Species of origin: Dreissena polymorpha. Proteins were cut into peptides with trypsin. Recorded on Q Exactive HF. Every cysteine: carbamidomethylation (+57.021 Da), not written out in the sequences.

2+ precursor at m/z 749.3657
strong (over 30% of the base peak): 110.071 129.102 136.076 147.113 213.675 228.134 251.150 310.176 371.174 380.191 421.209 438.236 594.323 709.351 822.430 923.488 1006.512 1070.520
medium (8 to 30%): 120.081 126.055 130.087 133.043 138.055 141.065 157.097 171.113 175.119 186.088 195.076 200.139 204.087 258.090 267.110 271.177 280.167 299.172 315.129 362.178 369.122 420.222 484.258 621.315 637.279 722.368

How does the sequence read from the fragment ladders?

Taking the precursor at m/z 749.3657 with its charge of 2+, we get a neutral mass of 1496.717 Da.

y-ion series, C-terminus onward, starting at 19.018 (water plus a proton):
y1 147.113: +128.095 = K
y2 310.176: +163.063 = Y
y3 438.236: +128.060 = Q
y(n) 594.323: +156.087 = a gap that could be R, or G + V
y(n) 709.351: +115.028 = D
y(n) 822.430: +113.079 = L/I
y(n) 923.488: +101.058 = T
y(n) 1070.520: +147.032 = M(+15.99)
Beyond the last y ion, up to the whole peptide (MH+): 427.20 = an unassigned stretch

b series, reading in from the N-terminus, initial value a proton (1.007):
b2 171.113: +170.106 = a gap that could be A + V, or G + L/I
b3 228.134: +57.021 = G
b4 299.172: +71.038 = A

From b 299.172, y 1070.520 and the neutral mass: 129.04 = E

So far the sequence reads {170.106}GAEM(+15.99)TLD{156.087}QYK, with masses in place of the unread parts. Any L could be I.

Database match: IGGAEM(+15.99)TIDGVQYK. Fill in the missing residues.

170.106 = IG (calculated 170.106)
156.087 = GV (calculated 156.090)
The peptide's calculated mass is 1496.718 Da.

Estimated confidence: confident
Peak labels:
147.113: y1
310.176: y2
438.236: y3
594.323: y5
709.351: y6
822.430: y7
923.488: y8
1070.520: y9
171.113: b2
228.134: b3
299.172: b4
129.102: y1-H2O
130.087: y1-NH3
420.222: y3-H2O
421.209: y3-NH3
200.139: a3
271.177: a4
157.097: internal GV
186.088: internal GGA
315.129: internal GGAE
136.076: Imm-Y